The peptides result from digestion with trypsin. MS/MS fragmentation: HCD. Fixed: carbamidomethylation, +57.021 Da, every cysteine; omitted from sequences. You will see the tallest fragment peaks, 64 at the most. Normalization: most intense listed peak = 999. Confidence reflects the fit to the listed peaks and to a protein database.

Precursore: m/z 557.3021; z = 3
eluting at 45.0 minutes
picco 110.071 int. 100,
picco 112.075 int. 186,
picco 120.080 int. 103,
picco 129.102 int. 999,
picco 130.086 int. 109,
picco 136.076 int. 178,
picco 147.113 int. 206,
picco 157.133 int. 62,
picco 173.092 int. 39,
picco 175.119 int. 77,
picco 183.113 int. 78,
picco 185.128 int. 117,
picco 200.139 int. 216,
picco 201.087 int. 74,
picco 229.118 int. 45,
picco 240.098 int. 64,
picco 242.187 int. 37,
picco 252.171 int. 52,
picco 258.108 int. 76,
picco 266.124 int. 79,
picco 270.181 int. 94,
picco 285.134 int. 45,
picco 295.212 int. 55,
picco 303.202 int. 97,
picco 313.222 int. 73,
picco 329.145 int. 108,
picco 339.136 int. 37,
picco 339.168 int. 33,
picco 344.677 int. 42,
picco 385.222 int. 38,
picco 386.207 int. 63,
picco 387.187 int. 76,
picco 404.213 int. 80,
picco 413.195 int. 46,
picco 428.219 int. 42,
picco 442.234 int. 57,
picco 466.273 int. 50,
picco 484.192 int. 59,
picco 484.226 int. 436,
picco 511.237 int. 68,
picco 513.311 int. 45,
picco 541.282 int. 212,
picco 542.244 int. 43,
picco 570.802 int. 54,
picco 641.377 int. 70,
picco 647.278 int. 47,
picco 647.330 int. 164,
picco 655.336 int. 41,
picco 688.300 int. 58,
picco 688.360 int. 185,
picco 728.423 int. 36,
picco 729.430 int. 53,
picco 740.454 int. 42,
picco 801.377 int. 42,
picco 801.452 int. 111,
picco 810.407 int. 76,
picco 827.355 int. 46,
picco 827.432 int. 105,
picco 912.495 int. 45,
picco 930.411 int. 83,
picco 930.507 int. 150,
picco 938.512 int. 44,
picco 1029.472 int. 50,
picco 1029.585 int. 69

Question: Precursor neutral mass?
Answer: Neutral mass = 3 × (m/z − 1.00728) = 1668.884 Da.

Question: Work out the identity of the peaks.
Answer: 110.071 = imm(H) | 120.080 = imm(F) | 129.102 = y1-H2O | 130.086 = y1-NH3 | 147.113 = y1 | 183.113 = b2-NH3 | 200.139 = b2 | 295.212 = b3-H2O | 313.222 = b3 | 329.145 = int(AEQ) | 344.677 = y5++ | 386.207 = y3-H2O | 387.187 = y3-NH3 | 404.213 = y3 | 413.195 = int(FHQ) | 513.311 = b5 | 541.282 = y4

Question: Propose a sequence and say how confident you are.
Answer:
1) AKIAEQVEIFHQEK (confident)

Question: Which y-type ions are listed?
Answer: y1, y3, y4 and y5.

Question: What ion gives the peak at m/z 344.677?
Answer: What appears at m/z 344.677 is y5++, namely the last 5 residues (FHQEK), charge 2+.

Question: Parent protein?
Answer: Catenin alpha-2 (CTNNA2, P26232), residues 681 to 694.